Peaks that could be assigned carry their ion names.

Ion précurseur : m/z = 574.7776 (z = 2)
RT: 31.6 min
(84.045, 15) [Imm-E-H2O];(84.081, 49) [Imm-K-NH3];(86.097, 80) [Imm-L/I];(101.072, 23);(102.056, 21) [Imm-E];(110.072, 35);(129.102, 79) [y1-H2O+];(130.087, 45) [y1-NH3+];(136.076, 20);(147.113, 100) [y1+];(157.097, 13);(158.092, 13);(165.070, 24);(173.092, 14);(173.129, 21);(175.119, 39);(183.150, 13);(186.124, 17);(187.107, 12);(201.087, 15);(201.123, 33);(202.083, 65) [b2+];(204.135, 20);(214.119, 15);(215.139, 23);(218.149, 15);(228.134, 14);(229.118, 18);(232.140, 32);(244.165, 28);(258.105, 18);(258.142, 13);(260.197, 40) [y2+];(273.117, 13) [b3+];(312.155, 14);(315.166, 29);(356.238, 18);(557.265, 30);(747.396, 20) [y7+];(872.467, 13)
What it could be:
  SNAEASAEELK	99%
Mods: none
Monoisotopic mass: 1147.5357 Da
Explained intensity: 47%
Bond coverage: 5 of 10
Protein match: Heat shock 70 kDa protein C (hsp-3, P27420)
Position in protein: 612-622
Observed mass: 1147.541 Da
Cleavage: one end was not made by the enzyme

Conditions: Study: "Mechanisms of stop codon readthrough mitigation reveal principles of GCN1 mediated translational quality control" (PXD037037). The study's record names Caenorhabditis elegans and Homo sapiens. Protein cleavage by trypsin. Instrument: Q Exactive HF, HCD.